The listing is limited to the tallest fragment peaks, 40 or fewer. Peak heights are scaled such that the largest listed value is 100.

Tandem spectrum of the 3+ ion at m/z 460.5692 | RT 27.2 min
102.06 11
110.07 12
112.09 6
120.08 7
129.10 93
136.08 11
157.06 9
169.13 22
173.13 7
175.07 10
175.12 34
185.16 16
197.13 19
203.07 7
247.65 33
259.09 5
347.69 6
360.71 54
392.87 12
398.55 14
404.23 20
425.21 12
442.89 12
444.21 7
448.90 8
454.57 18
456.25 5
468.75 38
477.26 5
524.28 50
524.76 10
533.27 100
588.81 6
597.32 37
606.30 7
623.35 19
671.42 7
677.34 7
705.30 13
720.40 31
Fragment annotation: {"y1 +R": 175.12, "y3 2+ +YR": 247.65, "y5 2+ +AE": 347.69, "y6 2+ +I": 404.23, "y7 2+ +E": 468.75, "y8 2+ +E": 533.27, "y9 2+ +K": 597.32, "y9 3+": 398.55, "b4": 444.21, "y3-NH3": 477.26, "y4-NH3": 606.30, "y5-NH3": 677.34, "y9-NH3 2+": 588.81, "parent-H2O 3+": 454.57, "int. EE": 259.09, "imm(E)": 102.06, "imm(R-NH3)": 112.09, "imm(Y)": 136.08}
Interpretation: (fo)-SAKEEIAEYRR, low, 45%; S(fo)AKEEIAEYRR, low, 40%; another sequence or form, very low, 15%
The doubt is over which residue is modified.

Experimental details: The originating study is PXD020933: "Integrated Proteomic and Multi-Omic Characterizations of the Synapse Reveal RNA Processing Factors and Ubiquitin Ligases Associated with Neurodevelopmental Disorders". Organisms in this study: Homo sapiens and Mus musculus. The study maps the composition of the excitatory synapse by proteomics of postsynaptic density (PSD) preparations from human iPSC-derived induced neurons and third-trimester fetal human cortex. It also maps the interactors of the neurodevelopmental disorder proteins CUL3 and DDX3X by immunoprecipitation from adult mouse cortex, with IgG as control. Experimental condition: strain: hiPSC-derived induced neurons; material: induced neurons; time: 3 weeks; extract: postsynaptic density fraction. The digestion used trypsin. Acquisition details: instrument Q Exactive, fragmentation HCD.